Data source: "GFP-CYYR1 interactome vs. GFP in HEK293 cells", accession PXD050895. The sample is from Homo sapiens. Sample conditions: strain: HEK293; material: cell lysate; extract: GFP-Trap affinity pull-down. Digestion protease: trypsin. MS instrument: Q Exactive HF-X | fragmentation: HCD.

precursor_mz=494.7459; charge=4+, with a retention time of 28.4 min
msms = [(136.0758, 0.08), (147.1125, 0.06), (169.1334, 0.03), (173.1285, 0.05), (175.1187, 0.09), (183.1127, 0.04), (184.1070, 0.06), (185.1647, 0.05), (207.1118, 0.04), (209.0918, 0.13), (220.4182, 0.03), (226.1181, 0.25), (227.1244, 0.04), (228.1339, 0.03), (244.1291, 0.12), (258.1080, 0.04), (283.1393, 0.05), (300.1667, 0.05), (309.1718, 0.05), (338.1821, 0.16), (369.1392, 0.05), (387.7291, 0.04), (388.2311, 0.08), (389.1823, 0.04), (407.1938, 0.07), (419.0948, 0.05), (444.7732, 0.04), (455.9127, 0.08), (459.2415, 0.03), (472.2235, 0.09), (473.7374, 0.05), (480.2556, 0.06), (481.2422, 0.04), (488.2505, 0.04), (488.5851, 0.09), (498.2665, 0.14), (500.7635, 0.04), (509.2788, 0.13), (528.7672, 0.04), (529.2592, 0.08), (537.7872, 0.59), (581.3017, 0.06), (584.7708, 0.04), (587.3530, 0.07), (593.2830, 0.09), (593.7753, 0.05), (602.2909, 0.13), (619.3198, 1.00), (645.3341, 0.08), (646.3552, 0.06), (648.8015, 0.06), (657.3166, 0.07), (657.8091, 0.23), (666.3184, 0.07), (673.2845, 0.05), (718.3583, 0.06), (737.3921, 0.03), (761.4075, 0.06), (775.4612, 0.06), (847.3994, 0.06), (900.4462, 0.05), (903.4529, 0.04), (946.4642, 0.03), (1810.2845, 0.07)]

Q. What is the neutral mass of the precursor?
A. 1974.954 Da, which is the difference m/z − 1.00728 multiplied by 4.

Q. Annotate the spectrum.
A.
| m/z | ion |
|---|---|
| 147.1125 | y1+ +K |
| 581.3017 | y4+ +YRD |
| 718.3583 | y5+ +H |
| 847.3994 | y6+ +E |
| 283.1393 | y6+++ |
| 946.4642 | y7+ +V |
| 473.7374 | y7++ |
| 602.2909 | y9++ +EQ |
| 666.3184 | y10++ +Q |
| 498.2665 | b5+ |
| 645.3341 | b6+ +F |
| 244.1291 | y2-H2O+ |
| 528.7672 | y8-H2O++ |
| 529.2592 | y8-NH3++ |
| 593.2830 | y9-H2O++ |
| 593.7753 | y9-NH3++ |
| 657.3166 | y10-H2O++ |
| 657.8091 | y10-NH3++ |
| 480.2556 | b5-H2O+ |
| 481.2422 | b5-NH3+ |
| 136.0758 | immonium Y |

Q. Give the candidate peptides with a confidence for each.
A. KPGQSFQEQVEHYRDK (confidence 99%)

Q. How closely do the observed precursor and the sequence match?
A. The calculated m/z equals 494.7460; accordingly, the error equals -0.1 ppm.

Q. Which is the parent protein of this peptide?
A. U2 snRNP-associated SURP motif-containing protein (U2SURP, O15042), residues 866 to 881.